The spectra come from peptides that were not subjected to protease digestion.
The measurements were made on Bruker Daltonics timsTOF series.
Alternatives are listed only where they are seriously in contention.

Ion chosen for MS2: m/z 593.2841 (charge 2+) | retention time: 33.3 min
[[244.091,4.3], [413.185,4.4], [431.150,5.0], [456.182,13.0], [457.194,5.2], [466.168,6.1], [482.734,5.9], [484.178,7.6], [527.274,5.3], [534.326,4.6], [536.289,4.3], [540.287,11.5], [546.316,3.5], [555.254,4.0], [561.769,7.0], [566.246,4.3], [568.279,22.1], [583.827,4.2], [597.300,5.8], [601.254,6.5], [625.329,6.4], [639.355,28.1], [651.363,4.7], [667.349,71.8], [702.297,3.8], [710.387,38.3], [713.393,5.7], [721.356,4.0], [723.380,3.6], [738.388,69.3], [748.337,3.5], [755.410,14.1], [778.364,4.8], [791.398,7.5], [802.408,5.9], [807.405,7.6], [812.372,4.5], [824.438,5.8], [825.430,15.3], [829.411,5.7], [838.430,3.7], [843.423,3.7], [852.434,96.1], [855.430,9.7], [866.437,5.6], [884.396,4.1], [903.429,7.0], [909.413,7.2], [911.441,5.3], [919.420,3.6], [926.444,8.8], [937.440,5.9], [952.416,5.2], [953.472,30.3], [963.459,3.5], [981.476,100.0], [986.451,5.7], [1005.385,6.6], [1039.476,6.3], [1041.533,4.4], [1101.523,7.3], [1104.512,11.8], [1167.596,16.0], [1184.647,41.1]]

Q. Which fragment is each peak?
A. internal NE (244.09); y3-NH3 (431.15); b8-NH3²⁺ (482.73); a4 (540.29); b4 (568.28); y5-NH3 (601.25); a5 (639.36); b5 (667.35); a6 (710.39); b6-NH3 (721.36); b6 (738.39); y6-NH3 (748.34); a7 (824.44); b7 (852.43); a8 (953.47); b8-H2O (963.46); b8 (981.48)

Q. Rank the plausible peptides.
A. RTYFVANEW (0.99)

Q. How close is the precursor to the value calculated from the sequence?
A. Expected m/z 593.2880; deviation -6.6 ppm.